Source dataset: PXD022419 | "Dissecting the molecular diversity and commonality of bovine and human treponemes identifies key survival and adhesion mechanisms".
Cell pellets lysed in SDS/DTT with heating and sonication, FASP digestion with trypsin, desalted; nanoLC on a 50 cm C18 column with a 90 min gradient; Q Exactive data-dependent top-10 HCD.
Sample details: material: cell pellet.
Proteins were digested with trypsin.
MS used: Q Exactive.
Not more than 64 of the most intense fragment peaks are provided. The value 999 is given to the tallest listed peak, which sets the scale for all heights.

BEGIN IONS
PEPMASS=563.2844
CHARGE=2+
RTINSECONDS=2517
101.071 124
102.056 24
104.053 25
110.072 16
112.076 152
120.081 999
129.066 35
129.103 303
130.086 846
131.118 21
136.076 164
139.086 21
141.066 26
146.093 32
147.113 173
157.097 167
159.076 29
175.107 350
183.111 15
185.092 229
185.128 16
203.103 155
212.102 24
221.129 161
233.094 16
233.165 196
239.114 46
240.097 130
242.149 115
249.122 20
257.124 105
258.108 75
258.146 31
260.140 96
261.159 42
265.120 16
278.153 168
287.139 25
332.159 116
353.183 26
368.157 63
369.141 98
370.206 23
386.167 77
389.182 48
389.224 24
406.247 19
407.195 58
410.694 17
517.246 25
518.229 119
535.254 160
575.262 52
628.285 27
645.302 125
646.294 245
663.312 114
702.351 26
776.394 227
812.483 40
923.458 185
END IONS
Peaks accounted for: 147.113 is y1; 278.153 is y2; 407.195 is y3; 535.254 is y4; 663.312 is y5; 332.159 is y5(2+); 776.394 is y6; 923.458 is y7; 203.103 is b2; 129.103 is y1-18; 130.086 is y1-17; 260.140 is y2-18; 389.182 is y3-18; 517.246 is y4-18; 518.229 is y4-17; 645.302 is y5-18; 646.294 is y5-17; 185.092 is b2-18; 702.351 is b6-17; 175.107 is a2; 221.129 is TF-28 internal; 233.165 is FL-28 internal; 240.097 is QE-18 internal; 242.149 is LQ internal; 249.122 is TF internal; 257.124 is QQ internal; 258.108 is QE internal; 261.159 is FL internal; 368.157 is QQE-18 internal; 370.206 is LQQ internal; 386.167 is QQE internal; 101.071 is Imm-Q; 102.056 is Imm-E; 104.053 is Imm-M; 120.081 is Imm-F
Call: TTFLQQEMK
P(correct): 99%
Modifications: none; Elemental formula: C49H80N12O16S; Calculated mass: 1124.5536 Da; Error: +0.6 ppm; Matched intensity: 84%; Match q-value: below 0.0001; Neutral mass: 1124.554 Da